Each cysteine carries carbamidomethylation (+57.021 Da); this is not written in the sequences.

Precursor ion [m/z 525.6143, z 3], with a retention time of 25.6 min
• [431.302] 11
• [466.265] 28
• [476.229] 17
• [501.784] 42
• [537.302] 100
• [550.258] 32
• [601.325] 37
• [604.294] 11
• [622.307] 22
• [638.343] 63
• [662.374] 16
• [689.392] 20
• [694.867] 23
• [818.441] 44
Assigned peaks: y_5 = 689.39; y_6 = 818.44; y_7^2+ = 466.27; y_8^2+ = 501.78; y_9^2+ = 537.30; y_10^2+ = 601.33
Call: [Gln->pyro-Glu]-QYVQAALEEEKKR
Reliability: secure
Molecular formula: C69H111N19O23
Mass error: +7.0 ppm
Matched intensity: 58%
Backbone bonds with an ion: 6 of 12
Order not shown by the fragments: Q1-V3, E9-R13

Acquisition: The sample was taken from Arabidopsis thaliana. Strep-Tactin XT affinity purification, SDS-PAGE, 6 gel slices per lane, in-gel trypsin digestion, nanoLC C18 100 min gradient, Q Exactive data-dependent MS/MS. Experimental condition: material: rosette leaf, StrepTactin affinity eluate. The digesting enzyme was trypsin. For these measurements the instrument was Q Exactive.